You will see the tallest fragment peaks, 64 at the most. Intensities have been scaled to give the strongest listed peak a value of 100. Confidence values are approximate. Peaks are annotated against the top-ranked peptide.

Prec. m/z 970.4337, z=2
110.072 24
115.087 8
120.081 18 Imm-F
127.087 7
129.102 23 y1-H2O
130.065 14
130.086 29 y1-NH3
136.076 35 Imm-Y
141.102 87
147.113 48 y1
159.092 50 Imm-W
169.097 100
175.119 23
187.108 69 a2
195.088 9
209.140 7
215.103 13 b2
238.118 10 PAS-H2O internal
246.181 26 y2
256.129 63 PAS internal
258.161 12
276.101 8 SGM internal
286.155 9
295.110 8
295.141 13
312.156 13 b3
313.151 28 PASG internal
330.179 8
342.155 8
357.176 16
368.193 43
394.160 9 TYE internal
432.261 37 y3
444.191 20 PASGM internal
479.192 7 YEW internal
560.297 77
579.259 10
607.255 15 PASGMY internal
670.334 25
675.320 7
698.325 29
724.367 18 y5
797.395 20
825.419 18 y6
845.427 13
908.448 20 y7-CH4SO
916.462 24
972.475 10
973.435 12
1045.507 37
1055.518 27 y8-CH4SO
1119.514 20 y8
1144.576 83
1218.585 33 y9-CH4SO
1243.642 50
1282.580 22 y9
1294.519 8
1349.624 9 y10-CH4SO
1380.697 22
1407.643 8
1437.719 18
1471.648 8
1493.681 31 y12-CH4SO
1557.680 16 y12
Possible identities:
1) DVPASGMYFM[Oxidation]TYEWVK (99%)
Modified residues: oxidation on M10
Calculated mass: 1938.8532 Da
Precursor mass error: -0.2 ppm

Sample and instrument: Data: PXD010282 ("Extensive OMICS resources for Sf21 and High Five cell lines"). Organisms in this study: Spodoptera frugiperda and Trichoplusia ni. Digest: trypsin. Peaks come from MaxQuant's processed lists, in which most multiply charged fragments are given as 1+.